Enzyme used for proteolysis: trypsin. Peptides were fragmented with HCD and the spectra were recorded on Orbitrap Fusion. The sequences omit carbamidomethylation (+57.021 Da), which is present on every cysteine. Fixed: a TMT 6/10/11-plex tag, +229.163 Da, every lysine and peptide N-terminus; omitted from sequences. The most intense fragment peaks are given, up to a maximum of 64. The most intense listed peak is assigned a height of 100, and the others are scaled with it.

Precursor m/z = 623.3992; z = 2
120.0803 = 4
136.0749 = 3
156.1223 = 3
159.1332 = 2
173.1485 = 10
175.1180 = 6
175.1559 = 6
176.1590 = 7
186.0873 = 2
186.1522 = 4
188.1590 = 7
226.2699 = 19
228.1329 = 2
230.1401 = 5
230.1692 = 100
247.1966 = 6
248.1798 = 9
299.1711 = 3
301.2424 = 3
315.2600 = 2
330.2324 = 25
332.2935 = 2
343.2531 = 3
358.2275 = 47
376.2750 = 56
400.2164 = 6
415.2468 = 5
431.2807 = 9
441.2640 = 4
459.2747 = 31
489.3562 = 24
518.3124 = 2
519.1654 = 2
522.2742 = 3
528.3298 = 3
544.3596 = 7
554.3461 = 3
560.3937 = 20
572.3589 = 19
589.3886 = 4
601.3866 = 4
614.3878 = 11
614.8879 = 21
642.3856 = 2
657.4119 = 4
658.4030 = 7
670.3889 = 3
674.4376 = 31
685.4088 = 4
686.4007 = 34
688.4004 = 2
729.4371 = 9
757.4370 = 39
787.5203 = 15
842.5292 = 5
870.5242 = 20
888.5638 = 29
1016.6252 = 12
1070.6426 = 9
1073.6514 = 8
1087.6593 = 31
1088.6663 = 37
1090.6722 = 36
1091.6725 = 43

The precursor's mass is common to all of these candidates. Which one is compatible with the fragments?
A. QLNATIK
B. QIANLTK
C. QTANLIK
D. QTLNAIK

Selected: D, QTLNAIK. Matched b and y ions by option: 6 for A, 4 for B, 8 for C and 12 for D.

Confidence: very high
Peak assignments: internal-NA (186.0873) | internal-LN (228.1329) | whole tag (230.1692) | internal-LNA (299.1711) | a1 (330.2324) | b1 (358.2275) | y1 (376.2750) | internal-TLNA (400.2164) | a2 (431.2807) | b2-H2O (441.2640) | b2 (459.2747) | y2 (489.3562) | a3 (544.3596) | b3-H2O (554.3461) | y3 (560.3937) | b3 (572.3589) | p-H2O 2+ (614.3878) | p-NH3 2+ (614.8879) | y4-NH3 (657.4119) | a4 (658.4030) | y4 (674.4376) | b4 (686.4007) | b5 (757.4370) | y5 (787.5203) | a6 (842.5292) | b6 (870.5242) | y6 (888.5638)